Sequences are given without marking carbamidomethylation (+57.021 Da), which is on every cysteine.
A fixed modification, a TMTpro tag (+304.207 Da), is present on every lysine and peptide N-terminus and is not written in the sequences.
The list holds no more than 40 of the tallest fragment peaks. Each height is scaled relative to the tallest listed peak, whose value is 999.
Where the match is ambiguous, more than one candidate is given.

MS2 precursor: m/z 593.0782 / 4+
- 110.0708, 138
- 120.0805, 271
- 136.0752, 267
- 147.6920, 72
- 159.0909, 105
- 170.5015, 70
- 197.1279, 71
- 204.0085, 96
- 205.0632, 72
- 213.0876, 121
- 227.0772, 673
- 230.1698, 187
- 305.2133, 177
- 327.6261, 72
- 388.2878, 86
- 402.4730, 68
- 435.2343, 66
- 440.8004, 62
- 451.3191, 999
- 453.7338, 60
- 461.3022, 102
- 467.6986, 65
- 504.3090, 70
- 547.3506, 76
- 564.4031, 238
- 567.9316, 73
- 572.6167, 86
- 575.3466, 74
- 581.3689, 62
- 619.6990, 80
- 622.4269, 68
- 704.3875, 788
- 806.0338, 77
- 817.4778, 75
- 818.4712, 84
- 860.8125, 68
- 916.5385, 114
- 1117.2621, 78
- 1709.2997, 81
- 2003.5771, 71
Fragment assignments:
- tag ion, 305.2133
- y1, 451.3191
- b3, 504.3090
- a4, 547.3506
- y2, 564.4031
- b4, 575.3466
- b5, 704.3875
- b6, 817.4778
- b7, 916.5385
Possible sequences:
- AAGAEIVGM[+15.9949]EDLAEQIK: 90%
Modified residues: oxidation on M9; Mass error: +1.3 ppm; Matched intensity: 42%; Bonds covered: 7 of 16; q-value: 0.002; Residues whose order the peaks leave open: A1-G3, G8-Q15

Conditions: The protein sample was treated with trypsin for digestion. The mass spectrometer was Orbitrap Exploris 480. Fragment m/z values are singly charged equivalents where a charge could be assigned, and as recorded otherwise.